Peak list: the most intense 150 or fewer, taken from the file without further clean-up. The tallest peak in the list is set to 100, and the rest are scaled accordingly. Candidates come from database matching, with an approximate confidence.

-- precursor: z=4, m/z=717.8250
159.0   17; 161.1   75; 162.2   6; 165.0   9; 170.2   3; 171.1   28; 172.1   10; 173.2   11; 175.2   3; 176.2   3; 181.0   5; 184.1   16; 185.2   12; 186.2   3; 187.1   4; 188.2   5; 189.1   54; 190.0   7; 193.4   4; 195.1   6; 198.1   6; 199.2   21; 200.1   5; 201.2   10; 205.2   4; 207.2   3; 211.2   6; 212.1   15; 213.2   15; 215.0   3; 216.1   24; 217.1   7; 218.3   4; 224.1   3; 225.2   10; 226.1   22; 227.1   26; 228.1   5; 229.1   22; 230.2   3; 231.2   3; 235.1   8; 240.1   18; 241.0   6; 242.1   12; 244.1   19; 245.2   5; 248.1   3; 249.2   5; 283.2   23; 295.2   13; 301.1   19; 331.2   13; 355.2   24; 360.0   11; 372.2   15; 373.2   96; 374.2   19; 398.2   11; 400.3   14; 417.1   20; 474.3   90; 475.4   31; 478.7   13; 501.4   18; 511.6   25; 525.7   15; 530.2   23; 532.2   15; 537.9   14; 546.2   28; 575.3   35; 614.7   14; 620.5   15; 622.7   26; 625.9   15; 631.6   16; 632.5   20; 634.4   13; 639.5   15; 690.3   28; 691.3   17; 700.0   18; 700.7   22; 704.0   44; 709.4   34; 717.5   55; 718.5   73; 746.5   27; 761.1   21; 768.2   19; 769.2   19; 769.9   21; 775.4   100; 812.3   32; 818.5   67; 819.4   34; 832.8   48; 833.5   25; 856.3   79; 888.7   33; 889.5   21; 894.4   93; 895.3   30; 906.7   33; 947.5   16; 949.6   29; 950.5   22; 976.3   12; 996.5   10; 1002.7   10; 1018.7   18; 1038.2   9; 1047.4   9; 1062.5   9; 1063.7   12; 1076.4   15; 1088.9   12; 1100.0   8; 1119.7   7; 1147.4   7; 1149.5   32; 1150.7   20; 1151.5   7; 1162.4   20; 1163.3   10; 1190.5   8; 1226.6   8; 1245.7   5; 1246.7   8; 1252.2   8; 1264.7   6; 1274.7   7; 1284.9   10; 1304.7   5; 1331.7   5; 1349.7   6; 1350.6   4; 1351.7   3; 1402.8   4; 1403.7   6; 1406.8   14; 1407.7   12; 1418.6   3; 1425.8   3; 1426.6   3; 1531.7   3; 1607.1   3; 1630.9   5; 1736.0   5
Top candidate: STNNESSNHSFGSLGSLSDKESETPEK - 0.98
Molecular formula: C116H182N34O51
Precursor error: +0.5 ppm
Bond coverage: 14 of 26
Protein: Serine/threonine-protein kinase tousled-like 1 (TLK1, Q9UKI8)
Organism: Homo sapiens
Neutral mass: 2867.271 Da
Assigned peaks: a2 161.1 | b2-H2O 171.1 | y3++ 187.1 | b2 189.1 | y3-H2O 355.2 | y3 373.2 | y3 M+1 374.2 | y4 474.3 | y4 M+1 475.4 | b5 546.2 | y10++ 575.3 | y6 690.3 | y13++ 704.0 | y22+++ 775.4 | y23+++ 818.5 | y7 819.4 | y16++ or b24+++ 832.8 | y24+++ 856.3 | y25+++ 894.4 | y8 947.5 | y18++ 949.6 | y9 1062.5 | y10 1149.5 | y10 M+1 1150.7 | y23++ 1226.6 | y24-H2O++ 1274.7 | y12 1349.7 | y12 M+1 1350.6 | y13 1406.8 | y13 M+1 1407.7

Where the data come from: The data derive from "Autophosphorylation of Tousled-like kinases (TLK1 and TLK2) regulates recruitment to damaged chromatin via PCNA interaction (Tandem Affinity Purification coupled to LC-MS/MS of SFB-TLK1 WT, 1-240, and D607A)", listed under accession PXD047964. Source species: Homo sapiens. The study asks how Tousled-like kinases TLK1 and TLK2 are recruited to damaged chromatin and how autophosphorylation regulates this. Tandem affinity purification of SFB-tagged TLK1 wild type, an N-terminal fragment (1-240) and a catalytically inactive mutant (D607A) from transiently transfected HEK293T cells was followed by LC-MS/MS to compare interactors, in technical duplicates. Experimental condition: strain: HEK293T; material: cells; treatment: tandem affinity purification with SFB-TLK1 bait; extract: streptavidin and S-protein affinity purified complexes. Protease for the digest: trypsin. Data acquired on Orbitrap Fusion Lumos. Expect fragment mass errors of up to 0.5 m/z.